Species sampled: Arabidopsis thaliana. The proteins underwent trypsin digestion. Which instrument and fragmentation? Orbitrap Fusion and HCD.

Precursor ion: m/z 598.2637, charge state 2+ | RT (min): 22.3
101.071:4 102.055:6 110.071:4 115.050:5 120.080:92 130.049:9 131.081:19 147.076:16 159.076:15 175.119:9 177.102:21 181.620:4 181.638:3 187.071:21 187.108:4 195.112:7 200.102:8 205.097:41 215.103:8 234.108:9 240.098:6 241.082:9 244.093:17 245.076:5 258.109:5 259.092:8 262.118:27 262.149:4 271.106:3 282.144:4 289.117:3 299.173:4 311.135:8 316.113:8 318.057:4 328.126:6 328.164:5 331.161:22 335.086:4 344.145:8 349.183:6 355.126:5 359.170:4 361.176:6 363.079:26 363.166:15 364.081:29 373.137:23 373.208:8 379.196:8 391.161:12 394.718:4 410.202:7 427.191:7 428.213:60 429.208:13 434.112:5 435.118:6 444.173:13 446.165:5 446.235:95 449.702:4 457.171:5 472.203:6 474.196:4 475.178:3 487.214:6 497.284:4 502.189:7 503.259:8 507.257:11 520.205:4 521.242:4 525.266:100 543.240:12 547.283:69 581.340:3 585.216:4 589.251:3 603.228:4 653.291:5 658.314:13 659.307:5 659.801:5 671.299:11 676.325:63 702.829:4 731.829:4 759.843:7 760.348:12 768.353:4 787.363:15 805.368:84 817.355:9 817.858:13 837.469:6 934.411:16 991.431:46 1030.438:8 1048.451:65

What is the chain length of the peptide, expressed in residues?
Residue count: 11.

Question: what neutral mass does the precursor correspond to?
1194.513 Da, obtained as 2 × (m/z − 1.00728).

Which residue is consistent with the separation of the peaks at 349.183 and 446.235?
gap=97.052; residue=proline (P); residue mass=97.053

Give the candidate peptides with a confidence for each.
FGGEEETPSSR (confidence 99%)

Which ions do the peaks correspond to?
175.119: y1, 262.149: y2, 349.183: y3, 446.235: y4, 547.283: y5, 676.325: y6, 805.368: y7, 934.411: y8, 991.431: y9, 1048.451: y10, 205.097: b2, 262.118: b3, 391.161: b4, 520.205: b5, 429.208: y4-NH3, 658.314: y6-H2O, 787.363: y7-H2O, 487.214: y9-H2O²⁺, 1030.438: y10-H2O, 502.189: b5-H2O, 177.102: a2, 363.166: a4, 115.050: internal GG, 159.076: internal GE-CO, 187.071: internal GE, 241.082: internal EE-H2O, 244.093: internal GGE, 259.092: internal EE, 316.113: internal GEE, 373.137: internal GGEE, 102.055: immonium E, 120.080: immonium F
Further peaks fit a co-eluting peptide: VDEQAQPPPSQ [z=2] - 147.076: y1, 215.103: b2, 234.108: y2, 331.161: y3, 344.145: b3, 428.213: y4, 472.203: b4, 525.266: y5, 543.240: b5, 671.299: b6, 768.353: b7